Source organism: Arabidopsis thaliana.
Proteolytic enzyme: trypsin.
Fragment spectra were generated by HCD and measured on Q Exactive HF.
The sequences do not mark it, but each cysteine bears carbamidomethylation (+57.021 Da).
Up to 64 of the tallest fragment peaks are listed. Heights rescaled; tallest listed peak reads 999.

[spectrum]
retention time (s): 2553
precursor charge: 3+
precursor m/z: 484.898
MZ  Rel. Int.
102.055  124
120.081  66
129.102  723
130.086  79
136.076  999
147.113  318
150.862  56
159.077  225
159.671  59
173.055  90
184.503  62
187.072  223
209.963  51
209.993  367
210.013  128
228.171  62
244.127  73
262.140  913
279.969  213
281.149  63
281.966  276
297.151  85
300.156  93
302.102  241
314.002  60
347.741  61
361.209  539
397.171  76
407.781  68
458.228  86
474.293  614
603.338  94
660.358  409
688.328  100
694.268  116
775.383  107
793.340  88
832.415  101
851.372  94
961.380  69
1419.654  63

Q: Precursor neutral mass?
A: Subtract 1.00728 from the m/z and multiply the result by 3: 1451.672 Da.

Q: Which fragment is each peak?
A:
147.113  y1 +K
262.140  y2 +D
361.209  y3 +V
474.293  y4 +L
603.338  y5 +E
660.358  y6 +G
775.383  y7 +D
832.415  y8 +G
228.171  b2 +VK
458.228  b4 +DD
793.340  b7 +YGD
397.171  b7^2+
129.102  y1-H2O
130.086  y1-NH3
244.127  y2-H2O
961.380  b9-H2O
159.077  internal GE-CO
173.055  internal GD
187.072  internal GE
300.156  internal GEL
102.055  immonium E
136.076  immonium Y

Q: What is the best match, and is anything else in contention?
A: {"VKDDYGDGELVDK": "high"}

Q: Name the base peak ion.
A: The peak at m/z 136.076 comes from immonium Y, that is, the immonium ion of tyrosine.

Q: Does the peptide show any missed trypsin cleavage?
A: Number missed: 1, directly after K2.

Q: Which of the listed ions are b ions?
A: b2, b4 and b7.

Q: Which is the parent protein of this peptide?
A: 6-phosphogluconate dehydrogenase, decarboxylating 3, chloroplastic (PGD3, Q9FFR3), residues 246 to 258; the same sequence is also encoded elsewhere (other genes: 2).